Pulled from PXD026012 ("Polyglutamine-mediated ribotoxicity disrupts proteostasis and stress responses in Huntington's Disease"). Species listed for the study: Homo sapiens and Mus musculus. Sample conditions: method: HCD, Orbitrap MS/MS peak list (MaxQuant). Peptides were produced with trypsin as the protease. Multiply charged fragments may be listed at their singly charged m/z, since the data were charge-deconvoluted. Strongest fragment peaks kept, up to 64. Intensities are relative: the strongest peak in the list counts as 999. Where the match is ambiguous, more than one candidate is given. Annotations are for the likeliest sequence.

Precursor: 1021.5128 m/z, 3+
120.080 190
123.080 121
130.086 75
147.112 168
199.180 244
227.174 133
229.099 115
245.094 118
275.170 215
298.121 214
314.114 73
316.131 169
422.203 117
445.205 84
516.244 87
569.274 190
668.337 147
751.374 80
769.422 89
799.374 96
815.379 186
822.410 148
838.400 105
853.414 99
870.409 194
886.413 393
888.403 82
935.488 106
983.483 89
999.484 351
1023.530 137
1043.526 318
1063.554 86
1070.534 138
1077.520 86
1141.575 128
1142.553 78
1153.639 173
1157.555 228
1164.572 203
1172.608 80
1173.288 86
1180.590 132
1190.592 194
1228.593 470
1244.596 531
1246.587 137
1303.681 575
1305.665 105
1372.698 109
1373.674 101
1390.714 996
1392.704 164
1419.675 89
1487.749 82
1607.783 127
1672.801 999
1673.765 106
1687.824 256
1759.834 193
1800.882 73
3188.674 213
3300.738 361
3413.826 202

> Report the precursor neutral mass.
Result 3061.517 Da; calc: (m/z − 1.00728) × 3.

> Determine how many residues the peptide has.
Number of residues: 29.

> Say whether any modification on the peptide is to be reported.
Yes, namely oxidation on M23 and oxidation on M26.

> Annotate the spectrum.
y16+ 1672.801 | b13+ 1390.714 | b12+ 1303.681 | y12+ 1244.596 | y8+ 886.413 | y9+ 999.484 | b10+ 1043.526 | b16-H2O+ 1687.824 | a2+ 199.180 | y11+ 1157.555 | y3+ 275.170 | int(SPM-H2O) 298.121 | b11+ 1190.592 | y17+ 1759.834 | y5+ 569.274 | imm F 120.080 | y7+ 815.379 | int(SPM) 316.131 | y1+ 147.112 | y8-CH4SO+ 822.410 | y6+ 668.337 | y10+ 1070.534 | b20-H2O++ 1023.530 | b2+ 227.174 | y12-CH4SO+ 1180.590 | y4+ 422.203 | int(PM) 229.099 | b13-H2O+ 1372.698 | b13-NH3+ 1373.674 | b16++ 853.414 | int(PMSIS) 516.244 | b14+ 1487.749 | y7-CH4SO+ 751.374 | b11-H2O+ 1172.608 | y1-NH3+ 130.086 | b17-H2O+ 1800.882

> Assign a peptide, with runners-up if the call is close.
- ILGEDSSKNVFLSPMSISSALAM[Oxidation]VFM[Oxidation]GAK: firm